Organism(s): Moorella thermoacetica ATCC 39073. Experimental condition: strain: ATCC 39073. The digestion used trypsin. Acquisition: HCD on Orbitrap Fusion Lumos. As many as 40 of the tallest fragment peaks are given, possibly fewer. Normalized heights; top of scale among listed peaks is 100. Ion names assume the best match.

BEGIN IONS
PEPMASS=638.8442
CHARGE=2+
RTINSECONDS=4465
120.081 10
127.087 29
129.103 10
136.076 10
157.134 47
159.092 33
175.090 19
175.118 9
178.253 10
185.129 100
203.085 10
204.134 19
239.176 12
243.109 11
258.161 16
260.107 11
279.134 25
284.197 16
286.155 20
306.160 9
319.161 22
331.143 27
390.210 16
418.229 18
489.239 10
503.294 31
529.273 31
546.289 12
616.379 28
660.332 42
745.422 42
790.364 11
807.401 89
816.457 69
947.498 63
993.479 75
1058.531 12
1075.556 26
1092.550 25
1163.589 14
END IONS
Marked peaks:
120.081	immonium F
129.103	y1-H2O+
157.134	a2+
159.092	immonium W
185.129	b2+
204.134	y2+
243.109	internal NQ
258.161	internal VW-CO
284.197	b3+
286.155	internal VW
319.161	y3+
418.229	y4+
546.289	y5+
660.332	y6+
807.401	y7+
993.479	y8+
1092.550	y9+
1163.589	y10+
Call: IAVWFNQVDGK
Certainty: probable, 90%
Explained intensity: 53%
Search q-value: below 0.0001
Precursor neutral mass: 1275.674 Da
Order not fixed by the main ion series: G10-K11
Likely interfering peptide: AMQMAEILTGGR (2+, m/z 639.32): y1+ 175.118, b2+ 203.085, b3+ 331.143, y4+ 390.210, y5+ 503.294, y6+ 616.379, y7+ 745.422, y8+ 816.457, y9+ 947.498, y10+ 1075.556